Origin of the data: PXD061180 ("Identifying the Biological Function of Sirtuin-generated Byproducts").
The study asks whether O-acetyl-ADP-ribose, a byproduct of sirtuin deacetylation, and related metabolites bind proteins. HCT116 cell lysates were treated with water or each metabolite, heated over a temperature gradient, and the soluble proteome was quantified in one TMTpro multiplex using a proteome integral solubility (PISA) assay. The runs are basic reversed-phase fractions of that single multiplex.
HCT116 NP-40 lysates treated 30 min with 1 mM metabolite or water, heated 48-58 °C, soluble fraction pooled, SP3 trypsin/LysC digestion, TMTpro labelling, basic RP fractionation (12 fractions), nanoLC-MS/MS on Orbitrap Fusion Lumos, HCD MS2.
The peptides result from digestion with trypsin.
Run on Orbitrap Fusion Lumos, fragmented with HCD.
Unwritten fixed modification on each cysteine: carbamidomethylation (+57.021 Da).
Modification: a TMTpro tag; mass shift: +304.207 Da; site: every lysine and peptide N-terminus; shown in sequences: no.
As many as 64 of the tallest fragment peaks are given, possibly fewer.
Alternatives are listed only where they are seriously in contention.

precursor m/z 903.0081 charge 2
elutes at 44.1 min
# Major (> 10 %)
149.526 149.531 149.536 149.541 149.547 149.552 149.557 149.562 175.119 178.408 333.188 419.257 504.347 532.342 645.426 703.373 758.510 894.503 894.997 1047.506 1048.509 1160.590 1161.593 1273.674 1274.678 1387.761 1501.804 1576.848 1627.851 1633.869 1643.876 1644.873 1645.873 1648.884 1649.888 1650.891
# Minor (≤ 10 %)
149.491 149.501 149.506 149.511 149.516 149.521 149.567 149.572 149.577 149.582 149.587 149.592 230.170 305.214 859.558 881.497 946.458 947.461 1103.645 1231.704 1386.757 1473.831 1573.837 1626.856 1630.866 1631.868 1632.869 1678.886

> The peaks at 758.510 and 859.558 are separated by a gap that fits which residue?
The gap equals 101.048 and corresponds to threonine (T), which has a residue mass of 101.048.

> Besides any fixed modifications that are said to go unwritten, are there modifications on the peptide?
The answer is no.

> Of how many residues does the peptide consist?
A total of 13 residues.

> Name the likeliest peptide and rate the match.
NILLTNEQLESAR
Assignment confidence: very high, 99%
Next best: none close

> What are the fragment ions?
175.119 y1; 305.214 whole tag; 333.188 y3; 419.257 b1; 504.347 a2; 532.342 b2; 645.426 b3; 703.373 y6; 758.510 b4; 859.558 b5; 946.458 y8; 1047.506 y9; 1160.590 y10; 1273.674 y11; 1386.757 y12

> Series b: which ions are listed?
b1, b2, b3, b4 and b5.

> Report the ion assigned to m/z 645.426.
m/z 645.426 is assigned as b3, that is, the first 3 residues (NIL), charge 1+.

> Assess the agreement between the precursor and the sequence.
The m/z should be 903.0080 in theory, so the error is +0.1 ppm.

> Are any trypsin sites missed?
There are none.